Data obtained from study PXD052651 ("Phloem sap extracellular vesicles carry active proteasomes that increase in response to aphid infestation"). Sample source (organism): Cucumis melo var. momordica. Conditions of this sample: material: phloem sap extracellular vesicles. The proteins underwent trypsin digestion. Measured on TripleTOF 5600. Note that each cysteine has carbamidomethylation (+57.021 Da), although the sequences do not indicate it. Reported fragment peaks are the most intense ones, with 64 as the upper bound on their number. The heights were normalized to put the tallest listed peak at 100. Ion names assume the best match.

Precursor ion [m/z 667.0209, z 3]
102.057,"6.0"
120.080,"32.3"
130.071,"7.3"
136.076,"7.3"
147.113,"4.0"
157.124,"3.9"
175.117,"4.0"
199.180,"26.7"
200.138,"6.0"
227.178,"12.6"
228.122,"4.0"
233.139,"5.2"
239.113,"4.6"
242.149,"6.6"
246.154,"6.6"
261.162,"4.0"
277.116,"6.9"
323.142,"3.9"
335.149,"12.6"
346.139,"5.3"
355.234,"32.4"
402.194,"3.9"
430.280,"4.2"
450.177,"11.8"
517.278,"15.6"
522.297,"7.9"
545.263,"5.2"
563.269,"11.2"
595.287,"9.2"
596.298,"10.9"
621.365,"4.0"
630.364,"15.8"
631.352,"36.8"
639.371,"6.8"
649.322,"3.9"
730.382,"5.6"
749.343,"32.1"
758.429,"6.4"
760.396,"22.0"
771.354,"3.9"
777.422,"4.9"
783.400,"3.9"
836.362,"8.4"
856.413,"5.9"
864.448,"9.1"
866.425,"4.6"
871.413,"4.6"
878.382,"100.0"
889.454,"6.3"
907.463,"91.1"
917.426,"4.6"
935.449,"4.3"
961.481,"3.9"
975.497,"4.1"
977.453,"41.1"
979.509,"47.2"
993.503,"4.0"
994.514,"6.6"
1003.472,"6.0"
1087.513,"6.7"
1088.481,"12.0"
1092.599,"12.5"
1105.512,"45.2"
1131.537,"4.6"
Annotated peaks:
- y1 +R, 175.117
- y2 +A, 246.154
- y4 +AI, 430.280
- y6 +SN, 631.352
- y7 +E, 760.396
- y8 +F, 907.463
- b6, 639.371
- b10, 979.509
- b11 +I, 1092.599
- y8-H2O, 889.454
- b6-H2O, 621.365
- internal-GAI, 242.149
- immonium F, 120.080
Hits: {"VPVLETPDGAIFESNAIAR": 0.90}
PTMs: none | Elemental formula: C89H143N23O29 | Monoisotopic mass: 1998.0422 Da | Bond coverage: 8 of 18 | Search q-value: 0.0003 | Protein: Elongation factor 1-gamma-like (E5676_scaffold18G001000, A0A5A7UZA7) | Order not shown by the fragments: V1-T6, P7-A10, S14-N15, A16-I17